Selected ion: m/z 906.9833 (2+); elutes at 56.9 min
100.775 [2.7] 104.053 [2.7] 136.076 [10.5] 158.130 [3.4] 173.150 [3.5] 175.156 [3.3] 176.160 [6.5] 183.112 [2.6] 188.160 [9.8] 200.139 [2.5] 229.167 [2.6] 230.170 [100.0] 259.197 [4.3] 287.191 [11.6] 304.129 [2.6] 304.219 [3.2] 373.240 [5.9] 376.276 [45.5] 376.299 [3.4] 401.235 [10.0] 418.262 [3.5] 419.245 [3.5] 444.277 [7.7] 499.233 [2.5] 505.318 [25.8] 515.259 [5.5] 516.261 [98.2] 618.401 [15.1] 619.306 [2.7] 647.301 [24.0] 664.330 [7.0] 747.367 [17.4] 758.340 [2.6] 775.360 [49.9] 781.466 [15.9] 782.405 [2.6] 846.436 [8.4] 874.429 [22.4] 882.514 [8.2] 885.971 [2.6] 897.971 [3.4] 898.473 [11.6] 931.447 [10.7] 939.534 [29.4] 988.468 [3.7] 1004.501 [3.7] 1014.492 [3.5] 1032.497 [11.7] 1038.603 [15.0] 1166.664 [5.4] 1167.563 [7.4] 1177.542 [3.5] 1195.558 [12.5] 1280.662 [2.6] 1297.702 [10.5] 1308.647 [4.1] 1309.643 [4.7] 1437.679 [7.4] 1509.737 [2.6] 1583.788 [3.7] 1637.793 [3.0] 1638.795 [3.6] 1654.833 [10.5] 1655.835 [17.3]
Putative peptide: [TMT6plex]-GNDMQVGTYIEK[TMT6plex]
How sure: secure, 99%
Modified residues: a TMT 6/10/11-plex tag on the N-terminus and a TMT 6/10/11-plex tag on K12
Elemental formula: C73[13C]8H131N17[15N]2O25S
Monoisotopic mass: 1811.9493 Da
Cleavages seen: 11 of 11
Source protein: NADH-ubiquinone oxidoreductase 75 kDa subunit, mitochondrial (NDUFS1, G1T359)
Location: 201-212
Species: Oryctolagus cuniculus
Neutral mass: 1811.952 Da
Order not shown by the fragments: none
Marked peaks: 376.276 -> y1; 505.318 -> y2; 618.401 -> y3; 781.466 -> y4; 882.514 -> y5; 939.534 -> y6; 1038.603 -> y7; 1166.664 -> y8; 1297.702 -> y9; 287.191 -> b1; 401.235 -> b2; 516.261 -> b3; 647.301 -> b4; 775.360 -> b5; 874.429 -> b6; 931.447 -> b7; 1032.497 -> b8; 1195.558 -> b9; 1308.647 -> b10; 1437.679 -> b11; 1509.737 -> y11-NH3; 499.233 -> b3-NH3; 758.340 -> b5-NH3; 1014.492 -> b8-H2O; 1177.542 -> b9-H2O; 259.197 -> a1; 373.240 -> a2; 619.306 -> a4; 747.367 -> a5; 846.436 -> a6; 1004.501 -> a8; 1167.563 -> a9; 897.971 -> prec-H2O 2+; 898.473 -> prec-NH3 2+; 104.053 -> M immonium; 136.076 -> Y immonium; 230.170 -> tag ion; 1309.643 -> b10 13C

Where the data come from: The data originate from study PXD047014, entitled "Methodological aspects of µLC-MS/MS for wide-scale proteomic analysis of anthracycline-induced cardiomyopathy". Organism of origin: Oryctolagus cuniculus. LV myocardium lysed in SDC/urea, TCEP/MMTS, acetone precipitation, Lys-C/trypsin digestion, TMT 10-plex labelling and pooling, high-pH reversed-phase fractionation, microflow (HALO C18, 1 mm) or nanoflow LC on Q Exactive Plus, positive mode MS2. The sample: strain: New Zealand White; material: left ventricular myocardium; tmt channels: daunorubicin-treated and saline control, 3 animals each. The proteins had been digested by trypsin. Fragmented using HCD.